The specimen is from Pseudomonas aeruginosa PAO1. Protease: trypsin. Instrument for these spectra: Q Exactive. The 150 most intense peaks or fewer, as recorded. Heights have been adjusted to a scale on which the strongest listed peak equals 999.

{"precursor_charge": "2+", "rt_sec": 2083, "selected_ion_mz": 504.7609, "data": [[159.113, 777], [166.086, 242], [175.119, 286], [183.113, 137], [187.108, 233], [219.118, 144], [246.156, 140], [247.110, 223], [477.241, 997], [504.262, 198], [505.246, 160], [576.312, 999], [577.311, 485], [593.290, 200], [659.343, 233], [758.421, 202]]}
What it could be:
* SVVM[+15.9949]VGGSTR, 0.90
Formula: C40H73N13O15S | Theoretical neutral mass: 1007.5070 Da | Explained intensity: 81% | Species: Pseudomonas aeruginosa | Neutral mass: 1007.507 Da | Stretches of unproven order: S1-V2, V3-M4, G6-T9
Fragment assignments: 159.113 [a2], 175.119 [y1], 187.108 [b2], 219.118 [int. VM[+15.9949]-CO], 247.110 [int. VM[+15.9949]], 477.241 [y5], 576.312 [y6], 577.311 [y6 M+1], 659.343 [y7-CH4SO], 758.421 [y8-CH4SO]